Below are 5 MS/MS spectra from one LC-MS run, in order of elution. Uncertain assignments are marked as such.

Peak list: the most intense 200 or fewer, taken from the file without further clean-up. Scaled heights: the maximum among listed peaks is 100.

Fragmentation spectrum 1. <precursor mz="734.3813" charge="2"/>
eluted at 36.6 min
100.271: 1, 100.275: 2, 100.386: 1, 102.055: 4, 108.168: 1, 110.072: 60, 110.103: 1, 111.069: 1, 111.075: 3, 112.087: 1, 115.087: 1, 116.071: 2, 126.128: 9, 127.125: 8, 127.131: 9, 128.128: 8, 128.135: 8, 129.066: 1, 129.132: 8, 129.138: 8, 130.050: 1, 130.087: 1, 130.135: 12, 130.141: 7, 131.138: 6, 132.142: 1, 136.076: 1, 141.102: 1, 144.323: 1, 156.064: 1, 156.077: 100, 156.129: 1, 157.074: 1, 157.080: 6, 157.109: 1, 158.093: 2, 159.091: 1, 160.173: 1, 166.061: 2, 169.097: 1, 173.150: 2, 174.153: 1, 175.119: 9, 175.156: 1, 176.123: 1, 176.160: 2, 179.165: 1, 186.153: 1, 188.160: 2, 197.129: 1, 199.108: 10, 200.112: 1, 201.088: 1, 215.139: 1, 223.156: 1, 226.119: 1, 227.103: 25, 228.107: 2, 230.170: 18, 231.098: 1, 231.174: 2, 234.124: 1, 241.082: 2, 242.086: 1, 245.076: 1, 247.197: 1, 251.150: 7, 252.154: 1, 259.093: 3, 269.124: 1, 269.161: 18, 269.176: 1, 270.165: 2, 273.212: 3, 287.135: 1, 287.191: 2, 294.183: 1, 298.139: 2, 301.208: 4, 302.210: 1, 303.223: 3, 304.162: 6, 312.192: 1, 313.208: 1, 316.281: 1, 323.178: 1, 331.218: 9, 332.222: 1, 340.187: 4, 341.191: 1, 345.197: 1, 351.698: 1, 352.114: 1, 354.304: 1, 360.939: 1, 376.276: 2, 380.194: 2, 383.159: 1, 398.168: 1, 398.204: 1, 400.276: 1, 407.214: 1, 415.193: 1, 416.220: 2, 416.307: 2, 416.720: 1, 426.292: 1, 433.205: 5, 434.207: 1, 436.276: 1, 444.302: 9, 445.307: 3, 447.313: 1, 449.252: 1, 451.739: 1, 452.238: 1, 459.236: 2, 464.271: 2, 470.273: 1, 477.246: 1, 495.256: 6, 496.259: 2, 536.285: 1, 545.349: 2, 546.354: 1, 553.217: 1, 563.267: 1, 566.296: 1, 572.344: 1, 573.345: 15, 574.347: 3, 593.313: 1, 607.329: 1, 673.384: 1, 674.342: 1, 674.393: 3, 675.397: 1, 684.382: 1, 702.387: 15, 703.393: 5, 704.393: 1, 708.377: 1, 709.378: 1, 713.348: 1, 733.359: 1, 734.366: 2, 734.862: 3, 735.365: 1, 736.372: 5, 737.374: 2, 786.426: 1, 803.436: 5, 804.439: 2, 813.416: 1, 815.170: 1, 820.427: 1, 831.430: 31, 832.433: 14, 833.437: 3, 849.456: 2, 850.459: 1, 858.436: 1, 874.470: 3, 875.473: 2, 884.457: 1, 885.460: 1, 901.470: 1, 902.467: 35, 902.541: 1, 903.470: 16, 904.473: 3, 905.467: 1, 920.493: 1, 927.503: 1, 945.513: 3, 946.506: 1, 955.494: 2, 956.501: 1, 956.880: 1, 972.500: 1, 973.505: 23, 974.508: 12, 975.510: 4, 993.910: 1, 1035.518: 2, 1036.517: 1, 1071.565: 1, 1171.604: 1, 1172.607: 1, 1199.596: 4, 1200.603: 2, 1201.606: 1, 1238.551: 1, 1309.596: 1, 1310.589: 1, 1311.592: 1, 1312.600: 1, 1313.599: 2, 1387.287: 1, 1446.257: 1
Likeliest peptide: (+229.16)-TIEEEAAPEIH (almost certain, 99%)
Calculated monoisotopic mass: 1466.7456 Da
Mass error: +1.7 ppm
Cleavages seen: 10 of 10
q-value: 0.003
Protein match: Voltage-dependent L-type calcium channel subunit alpha-1S (Cacna1s, Q02789)
Location: 1561-1571
Matched peaks:
y1	156.077
immonium H	110.072
b6	902.467
b5	831.430
internal-PE	227.103
b7	973.505
y2	269.161
tag ion	230.170
b6 M+1	903.470
b3	573.345
b4	702.387
b5 M+1	832.433
b7 M+1	974.508
reporter	130.135
internal-PE-28	199.108
reporter	127.131
b1	331.218
reporter	126.128
b2	444.302
reporter	128.128
reporter	127.125
reporter	129.138
reporter	128.135
reporter	129.132
reporter	130.141
y2-18	251.150
y4	495.256
y1 M+1	157.080
reporter	131.138
b4 M+1	703.393
a5	803.436
immonium E	102.055
b7 M+2	975.510
b9	1199.596
internal-PEI	340.187
b3 M+1	574.347
internal-EE	259.093
a6	874.470
b6 M+2	904.473
a4	674.393
immonium H M+1	111.075
a7	945.513
a1	303.223
b5 M+2	833.437
b2 M+1	445.307
b9 M+1	1200.603
internal-EE-18	241.082
internal-PE M+1	228.107
y2 M+1	270.165
a2	416.307
a5 M+1	804.439
b7-18	955.494
a3	545.349
internal-APE	298.139
a6 M+1	875.473
tag ion M+1	231.174
y3-18	380.194
y4 M+1	496.259
b2-18	426.292
b5-18	813.416
a9	1171.604
b9 M+2	1201.606
internal-AP-28	141.102
b6-18	884.457
internal-AP	169.097
y3	398.204
y2-18 M+1	252.154
b1 M+1	332.222
internal-PE-28 M+1	200.112
y4-18	477.246
a4 M+1	675.397
b4-18	684.382
y5	566.296
b7-18 M+1	956.501
a9 M+1	1172.607
b6-18 M+1	885.460
a3 M+1	546.354
b4 M+2	704.393
reporter M+1	132.142
internal-EE-18 M+1	242.086
internal-EE-28	231.098
internal-PEI M+1	341.191
internal-EA	201.088

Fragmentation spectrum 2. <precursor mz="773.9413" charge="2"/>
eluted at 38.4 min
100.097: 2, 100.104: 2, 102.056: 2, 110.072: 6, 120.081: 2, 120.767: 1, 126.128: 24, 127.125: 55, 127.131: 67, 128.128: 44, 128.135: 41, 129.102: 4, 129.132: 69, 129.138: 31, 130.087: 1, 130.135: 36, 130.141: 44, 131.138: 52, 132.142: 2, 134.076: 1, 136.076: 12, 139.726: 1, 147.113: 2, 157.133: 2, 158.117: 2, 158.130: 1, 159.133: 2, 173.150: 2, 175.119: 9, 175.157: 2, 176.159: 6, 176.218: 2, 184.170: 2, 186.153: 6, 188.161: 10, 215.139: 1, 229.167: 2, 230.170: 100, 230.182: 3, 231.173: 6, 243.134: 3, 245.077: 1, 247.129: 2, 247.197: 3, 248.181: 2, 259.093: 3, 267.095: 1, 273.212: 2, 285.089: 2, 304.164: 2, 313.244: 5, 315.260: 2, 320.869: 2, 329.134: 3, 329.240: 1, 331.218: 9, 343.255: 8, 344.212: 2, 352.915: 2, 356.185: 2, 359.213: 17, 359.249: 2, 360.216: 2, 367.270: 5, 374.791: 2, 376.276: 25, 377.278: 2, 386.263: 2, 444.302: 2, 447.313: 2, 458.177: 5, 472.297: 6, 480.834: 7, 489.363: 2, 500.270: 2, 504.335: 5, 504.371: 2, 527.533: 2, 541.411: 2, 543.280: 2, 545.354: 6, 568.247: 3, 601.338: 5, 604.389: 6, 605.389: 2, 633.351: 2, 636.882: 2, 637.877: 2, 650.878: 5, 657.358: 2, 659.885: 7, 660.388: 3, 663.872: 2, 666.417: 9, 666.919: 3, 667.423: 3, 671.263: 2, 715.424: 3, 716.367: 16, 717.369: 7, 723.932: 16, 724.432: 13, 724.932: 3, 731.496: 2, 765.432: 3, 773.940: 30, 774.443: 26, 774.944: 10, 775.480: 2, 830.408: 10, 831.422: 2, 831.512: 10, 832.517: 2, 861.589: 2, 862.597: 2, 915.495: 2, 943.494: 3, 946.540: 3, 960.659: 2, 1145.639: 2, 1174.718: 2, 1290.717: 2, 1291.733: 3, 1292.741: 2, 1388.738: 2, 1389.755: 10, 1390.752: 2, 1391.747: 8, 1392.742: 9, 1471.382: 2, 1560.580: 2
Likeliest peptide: (+229.16)-ELEDNLK(+100.02)K(+229.16) (highly likely, 90%)
Calculated monoisotopic mass: 1545.8656 Da
Mass error: +1.6 ppm
Cleavages seen: 7 of 7
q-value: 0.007
Protein match: Laminin subunit alpha-2 (Lama2, Q60675)
Location: 2114-2121
Matched peaks:
tag ion	230.170
reporter	129.132
reporter	127.131
reporter	127.125
reporter	131.138
reporter	130.141
reporter	128.128
reporter	128.135
reporter	130.135
reporter	129.138
p^2	773.940
p^2 M+1	774.443
y1	376.276
reporter	126.128
b1	359.213
b4	716.367
b5	830.408
p^2 M+2	774.944
y4	831.512
a1	331.218
b4 M+1	717.369
b2	472.297
tag ion M+1	231.173
y2	604.389
b3	601.338
b6	943.494
y5	946.540
p-17^2	765.432
a6	915.495
immonium E	102.056
a2	444.302
y1-17	359.249
y4 M+1	832.517
b1 M+1	360.216
reporter M+1	132.142
y1 M+1	377.278
y2 M+1	605.389

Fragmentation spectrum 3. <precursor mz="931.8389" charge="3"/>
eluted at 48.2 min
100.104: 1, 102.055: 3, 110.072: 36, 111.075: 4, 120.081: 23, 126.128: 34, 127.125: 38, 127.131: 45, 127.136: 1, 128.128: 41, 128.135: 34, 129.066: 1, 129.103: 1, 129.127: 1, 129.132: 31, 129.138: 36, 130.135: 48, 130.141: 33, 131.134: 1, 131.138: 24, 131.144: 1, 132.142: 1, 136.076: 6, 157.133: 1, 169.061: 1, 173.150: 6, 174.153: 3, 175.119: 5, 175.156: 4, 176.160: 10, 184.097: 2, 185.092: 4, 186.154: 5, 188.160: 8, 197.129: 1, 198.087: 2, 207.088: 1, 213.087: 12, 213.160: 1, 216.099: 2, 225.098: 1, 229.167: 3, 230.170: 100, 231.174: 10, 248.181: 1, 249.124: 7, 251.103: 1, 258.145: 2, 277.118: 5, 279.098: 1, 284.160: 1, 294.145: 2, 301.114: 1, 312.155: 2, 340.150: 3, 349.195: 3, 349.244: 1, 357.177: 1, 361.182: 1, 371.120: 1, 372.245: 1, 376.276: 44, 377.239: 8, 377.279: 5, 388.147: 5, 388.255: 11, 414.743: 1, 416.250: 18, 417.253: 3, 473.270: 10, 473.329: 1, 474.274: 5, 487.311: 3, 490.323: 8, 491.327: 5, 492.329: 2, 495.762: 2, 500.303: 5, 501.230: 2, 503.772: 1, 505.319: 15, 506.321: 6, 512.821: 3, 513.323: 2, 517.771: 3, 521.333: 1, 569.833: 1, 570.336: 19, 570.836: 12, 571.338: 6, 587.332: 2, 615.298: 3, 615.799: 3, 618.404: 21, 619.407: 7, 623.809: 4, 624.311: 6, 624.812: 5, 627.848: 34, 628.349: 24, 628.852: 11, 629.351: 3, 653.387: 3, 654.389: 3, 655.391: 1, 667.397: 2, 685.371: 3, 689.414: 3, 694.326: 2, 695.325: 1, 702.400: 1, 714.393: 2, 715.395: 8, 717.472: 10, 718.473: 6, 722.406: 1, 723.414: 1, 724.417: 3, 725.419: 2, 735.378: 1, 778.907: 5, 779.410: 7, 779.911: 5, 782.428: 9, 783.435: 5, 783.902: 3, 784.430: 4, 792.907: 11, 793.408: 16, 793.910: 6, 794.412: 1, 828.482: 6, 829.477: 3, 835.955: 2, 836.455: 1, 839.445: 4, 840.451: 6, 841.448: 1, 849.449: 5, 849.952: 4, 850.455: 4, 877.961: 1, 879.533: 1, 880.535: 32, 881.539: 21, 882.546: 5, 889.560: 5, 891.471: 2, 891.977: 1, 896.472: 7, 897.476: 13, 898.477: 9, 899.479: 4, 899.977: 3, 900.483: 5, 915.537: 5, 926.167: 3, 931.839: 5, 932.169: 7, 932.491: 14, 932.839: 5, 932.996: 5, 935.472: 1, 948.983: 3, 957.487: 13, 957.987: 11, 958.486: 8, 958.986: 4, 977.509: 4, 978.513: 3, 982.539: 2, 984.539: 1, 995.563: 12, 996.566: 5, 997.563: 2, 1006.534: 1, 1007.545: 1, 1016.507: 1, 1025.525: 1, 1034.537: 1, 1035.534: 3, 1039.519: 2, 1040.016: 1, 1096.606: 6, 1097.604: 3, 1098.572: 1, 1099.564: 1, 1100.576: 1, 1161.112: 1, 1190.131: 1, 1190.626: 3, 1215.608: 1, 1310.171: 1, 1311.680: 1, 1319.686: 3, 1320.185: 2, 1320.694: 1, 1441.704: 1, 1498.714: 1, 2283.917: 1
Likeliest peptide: (+229.16)-WGPPK(+229.16)DDGGSEITN(+0.98)YVLEK(+229.16) (almost certain, 99%)
Calculated monoisotopic mass: 2792.4841 Da
Mass error: +3.8 ppm
Cleavages seen: 13 of 18
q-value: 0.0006
Protein match: Titin (Ttn, A2ASS6)
Location: 21886-21904
Matched peaks:
tag ion	230.170
reporter	130.135
reporter	127.131
y1	376.276
reporter	128.128
reporter	127.125
reporter	129.138
b7^2	627.848
reporter	128.135
reporter	126.128
reporter	130.141
y5	880.535
reporter	129.132
reporter	131.138
b7^2 M+1	628.349
y5 M+1	881.539
y3	618.404
b6^2	570.336
b1	416.250
b11^2 M+1	793.408
y2	505.319
b14^2	957.487
b6^2 M+1	570.836
y6	995.563
a1	388.255
b7^2 M+2	628.852
b11^2	792.907
b14^2 M+1	957.987
y4	717.472
b2	473.270
tag ion M+1	231.174
internal-PPK(+229.16)DD	782.428
b14^2 M+2	958.486
p^3 M+1	932.169
y3 M+1	619.407
y4 M+1	718.473
b6^2 M+2	571.338
y2 M+1	506.321
immonium Y	136.076
b12-18^2	840.451
y7	1096.606
b11^2 M+2	793.910
y5 M+2	882.546
y1 M+1	377.279
y6 M+1	996.566
internal-PPK(+229.16)DD M+1	783.435
p^3	931.839
b2 M+1	474.274
b12^2	849.449
b12^2 M+1	849.952
internal-PPK(+229.16)DDG	839.445
b12^2 M+2	850.455
b14^2 M+3	958.986
b5^2	512.821
y7 M+1	1097.604
b1 M+1	417.253
internal-PK(+229.16)DD	685.371
immonium E	102.055
b7^2 M+3	629.351
b11-18^2	783.902
y2-18	487.311
p-17^3	926.167
y6 M+2	997.563
internal-PPK(+229.16)D	667.397
b5^2 M+1	513.323
reporter	131.144
b11^2 M+3	794.412
y17^2	1161.112
reporter	129.127
reporter	131.134
reporter	127.136
reporter M+1	132.142

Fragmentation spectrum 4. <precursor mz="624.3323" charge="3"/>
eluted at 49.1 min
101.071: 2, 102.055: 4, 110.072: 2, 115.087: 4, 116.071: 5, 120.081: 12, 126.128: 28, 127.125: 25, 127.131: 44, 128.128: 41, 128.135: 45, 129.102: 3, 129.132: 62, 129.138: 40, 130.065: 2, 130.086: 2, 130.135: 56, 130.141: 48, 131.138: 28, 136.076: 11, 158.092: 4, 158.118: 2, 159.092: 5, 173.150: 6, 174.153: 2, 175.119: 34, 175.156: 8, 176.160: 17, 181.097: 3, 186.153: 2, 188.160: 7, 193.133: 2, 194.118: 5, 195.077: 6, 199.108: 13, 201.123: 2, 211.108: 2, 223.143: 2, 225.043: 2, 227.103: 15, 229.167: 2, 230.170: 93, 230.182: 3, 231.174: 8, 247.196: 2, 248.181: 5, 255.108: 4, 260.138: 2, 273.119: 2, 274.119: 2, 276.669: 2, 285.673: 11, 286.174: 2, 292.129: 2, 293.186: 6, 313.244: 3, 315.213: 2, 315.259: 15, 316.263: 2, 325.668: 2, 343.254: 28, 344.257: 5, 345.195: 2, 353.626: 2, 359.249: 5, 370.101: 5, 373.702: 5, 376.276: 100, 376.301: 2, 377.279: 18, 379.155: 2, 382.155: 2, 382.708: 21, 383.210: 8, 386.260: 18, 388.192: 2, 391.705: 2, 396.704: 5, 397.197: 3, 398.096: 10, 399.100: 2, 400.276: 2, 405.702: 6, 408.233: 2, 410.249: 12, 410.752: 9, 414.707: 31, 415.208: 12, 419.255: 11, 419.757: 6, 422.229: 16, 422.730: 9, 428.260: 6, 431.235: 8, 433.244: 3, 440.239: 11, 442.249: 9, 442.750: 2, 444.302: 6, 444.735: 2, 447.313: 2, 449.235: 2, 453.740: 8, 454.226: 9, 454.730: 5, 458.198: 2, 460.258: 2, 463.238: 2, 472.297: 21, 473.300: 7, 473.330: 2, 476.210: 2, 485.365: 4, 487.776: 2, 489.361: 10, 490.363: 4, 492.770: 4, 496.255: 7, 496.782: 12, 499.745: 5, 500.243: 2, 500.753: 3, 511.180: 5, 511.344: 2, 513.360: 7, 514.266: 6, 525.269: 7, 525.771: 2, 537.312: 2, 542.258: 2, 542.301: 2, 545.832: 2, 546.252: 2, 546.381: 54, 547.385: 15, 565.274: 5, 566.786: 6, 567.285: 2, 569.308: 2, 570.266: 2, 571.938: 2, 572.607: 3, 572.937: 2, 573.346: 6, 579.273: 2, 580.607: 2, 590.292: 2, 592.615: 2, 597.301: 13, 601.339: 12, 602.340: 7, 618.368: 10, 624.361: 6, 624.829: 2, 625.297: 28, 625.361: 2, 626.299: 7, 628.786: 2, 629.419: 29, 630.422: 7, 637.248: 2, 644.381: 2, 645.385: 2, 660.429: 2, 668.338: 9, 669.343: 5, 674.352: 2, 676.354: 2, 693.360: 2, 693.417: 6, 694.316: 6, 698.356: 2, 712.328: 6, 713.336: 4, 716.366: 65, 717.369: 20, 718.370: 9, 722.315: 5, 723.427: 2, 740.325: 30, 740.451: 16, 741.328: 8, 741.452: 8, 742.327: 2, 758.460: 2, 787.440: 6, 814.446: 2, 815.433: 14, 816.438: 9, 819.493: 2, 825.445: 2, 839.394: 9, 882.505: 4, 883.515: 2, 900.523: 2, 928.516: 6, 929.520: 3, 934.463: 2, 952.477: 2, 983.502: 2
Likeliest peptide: (+229.16)-LEEDVLPEM(+15.99)GIK(+229.16) with an aluminium ion in place of three protons (+23.958 Da) (unlocalised) (highly likely, 90%)
Protein match: Serine protease inhibitor A3K (Serpina3k, P07759)
Location: 323-334
Matched peaks:
y1	376.276
tag ion	230.170
reporter	129.132
reporter	130.135
y3	546.381
reporter	130.141
reporter	128.135
reporter	127.131
reporter	128.128
reporter	129.138
b4	740.325
y4-64	629.419
reporter	131.138
b1	343.254
reporter	126.128
reporter	127.125
b2	472.297
y1 M+1	377.279
y3 M+1	547.385
a1	315.259
b3	601.339
y2	489.361
b5	839.394
b4 M+1	741.328
tag ion M+1	231.174
b3 M+1	602.340
b2 M+1	473.300
y4-64 M+1	630.422
a3	573.346
a4	712.328
y4	693.417
y6-64^2	428.260
a2	444.302
b1 M+1	344.257
y1-17	359.249
b4-18	722.315
y2 M+1	490.363
immonium E	102.055
a4 M+1	713.336
y5-64	758.460
a1 M+1	316.263
b4 M+2	742.327
b6-18	934.463
y6^2	460.258
b6	952.477

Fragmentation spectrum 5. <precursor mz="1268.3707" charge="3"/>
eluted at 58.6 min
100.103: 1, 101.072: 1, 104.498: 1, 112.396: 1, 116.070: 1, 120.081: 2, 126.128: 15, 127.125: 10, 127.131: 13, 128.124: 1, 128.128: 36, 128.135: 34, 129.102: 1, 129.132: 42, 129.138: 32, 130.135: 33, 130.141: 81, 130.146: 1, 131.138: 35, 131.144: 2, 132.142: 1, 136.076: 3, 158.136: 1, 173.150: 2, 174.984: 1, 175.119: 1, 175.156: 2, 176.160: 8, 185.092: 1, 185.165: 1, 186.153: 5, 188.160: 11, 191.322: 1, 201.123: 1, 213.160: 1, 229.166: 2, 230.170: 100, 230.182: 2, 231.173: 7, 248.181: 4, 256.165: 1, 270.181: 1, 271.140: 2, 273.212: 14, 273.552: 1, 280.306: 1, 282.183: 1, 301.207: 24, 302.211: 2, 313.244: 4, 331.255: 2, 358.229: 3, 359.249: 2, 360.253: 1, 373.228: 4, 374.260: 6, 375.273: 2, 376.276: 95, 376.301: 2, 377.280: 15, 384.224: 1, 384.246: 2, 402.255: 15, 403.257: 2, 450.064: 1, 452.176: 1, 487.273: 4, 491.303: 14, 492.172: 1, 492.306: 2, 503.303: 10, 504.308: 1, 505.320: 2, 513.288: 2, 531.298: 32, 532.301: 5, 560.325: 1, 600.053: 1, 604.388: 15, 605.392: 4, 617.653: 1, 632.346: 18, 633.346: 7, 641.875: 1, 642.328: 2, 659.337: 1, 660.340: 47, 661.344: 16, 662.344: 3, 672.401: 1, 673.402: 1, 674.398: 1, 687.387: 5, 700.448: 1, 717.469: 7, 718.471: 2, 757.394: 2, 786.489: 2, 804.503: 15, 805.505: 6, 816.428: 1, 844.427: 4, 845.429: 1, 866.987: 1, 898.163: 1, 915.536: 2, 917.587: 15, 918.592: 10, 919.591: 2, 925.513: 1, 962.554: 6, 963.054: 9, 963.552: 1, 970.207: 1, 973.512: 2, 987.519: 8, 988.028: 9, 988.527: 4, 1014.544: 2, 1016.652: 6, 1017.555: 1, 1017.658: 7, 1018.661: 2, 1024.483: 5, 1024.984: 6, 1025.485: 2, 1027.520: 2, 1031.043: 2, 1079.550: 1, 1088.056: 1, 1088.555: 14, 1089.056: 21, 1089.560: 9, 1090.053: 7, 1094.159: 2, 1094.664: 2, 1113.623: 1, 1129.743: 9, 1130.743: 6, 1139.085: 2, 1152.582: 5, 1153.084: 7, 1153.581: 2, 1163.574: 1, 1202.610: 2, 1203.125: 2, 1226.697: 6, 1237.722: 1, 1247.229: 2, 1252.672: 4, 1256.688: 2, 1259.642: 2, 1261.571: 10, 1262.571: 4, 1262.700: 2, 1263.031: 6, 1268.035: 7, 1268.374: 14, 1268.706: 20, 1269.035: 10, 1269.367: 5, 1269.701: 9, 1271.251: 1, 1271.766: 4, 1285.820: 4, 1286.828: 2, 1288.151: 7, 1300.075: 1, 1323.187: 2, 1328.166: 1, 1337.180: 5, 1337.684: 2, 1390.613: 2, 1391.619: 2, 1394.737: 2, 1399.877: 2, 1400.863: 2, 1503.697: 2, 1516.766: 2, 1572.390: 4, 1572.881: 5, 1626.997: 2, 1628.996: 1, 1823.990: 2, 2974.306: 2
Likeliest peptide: (+229.16)-ATEEPSGTGSDELIK(+229.16)SDQVN(+0.98)GVLVLSLLDK(+229.16) (about even, 50%); or (+229.16)-ATEEPSGTGSDELIK(+229.16)SDQVNGVLVLSLLDK(+229.16) via the M+1 peak (about even, 45%)
Protein match: Caveolae-associated protein 1 (Cavin1, O54724)
Location: 33-62
Matched peaks (first sequence):
tag ion	230.170
y1	376.276
reporter	130.141
b4	660.340
reporter	129.132
reporter	128.128
reporter	131.138
reporter	128.135
reporter	130.135
b3	531.298
reporter	129.138
b1	301.207
b17^2 M+1	1089.056
a4	632.346
b4 M+1	661.344
b2	402.255
y6	917.587
y3	604.388
y5	804.503
y1 M+1	377.280
reporter	126.128
y2	491.303
b17^2	1088.555
a1	273.212
reporter	127.131
reporter	127.125
a3	503.303
b11	1261.571
y6 M+1	918.592
b17^2 M+2	1089.560
y8	1129.743
b15^2 M+1	988.028
b15^2	987.519
y7 M+1	1017.658
a4 M+1	633.346
b21^2	1288.151
tag ion M+1	231.173
y4	717.469
b18^2 M+1	1153.084
b17^2 M+3	1090.053
y5 M+1	805.505
y7	1016.652
y8 M+1	1130.743
p-17^3 M+1	1263.031
a2	374.260
b3 M+1	532.301
b18^2	1152.582
y26^2 M+1	1572.881
b11 M+1	1262.571
y10	1285.820
y3 M+1	605.392
y19^2	1271.766
b15^2 M+2	988.527
y26^2	1572.390
b6	844.427
b4 M+2	662.344
y15^2	915.536
y2 M+1	492.306
y16^2 M+1	1094.664
b2-18	384.246
b5	757.394
b1 M+1	302.211
b12	1390.613
p-17^3	1262.700
reporter	131.144
y11	1400.863
b13	1503.697
y4 M+1	718.471
y6 M+2	919.591
y1-17	359.249
b3-18	513.288
b18^2 M+2	1153.581
y5-18	786.489
b12 M+1	1391.619
b2 M+1	403.257
y16^2	1094.159
b16^2	1031.043
b4-18	642.328
b20^2	1259.642
y10 M+1	1286.828
y7 M+2	1018.661
b17-18^2	1079.550
internal-LS	201.123
reporter	130.146
internal-VL	213.160
internal-K(+229.16)SD	560.325
reporter	128.124
b6 M+1	845.429
internal-VL-28	185.165
internal-GVL	270.181
a3 M+1	504.308
a6	816.428
internal-PS	185.092
immonium Q	101.072
y4-17	700.448
reporter M+1	132.142

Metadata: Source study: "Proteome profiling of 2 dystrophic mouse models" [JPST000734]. Sample organism: Mus musculus. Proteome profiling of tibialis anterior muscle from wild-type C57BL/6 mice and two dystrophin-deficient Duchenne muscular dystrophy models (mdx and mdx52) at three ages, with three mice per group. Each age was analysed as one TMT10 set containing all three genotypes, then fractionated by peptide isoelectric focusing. Experimental condition: strain: C57BL/6 background; material: tibialis anterior muscle; health: mixed: healthy and Duchenne muscular dystrophy models; time: 80 weeks of age; multiplexed genotypes: wild type, mdx, mdx52 (3 mice each); fraction: IEF fraction 19. Proteins were proteolysed with trypsin. Acquisition details: instrument Q Exactive, fragmentation HCD.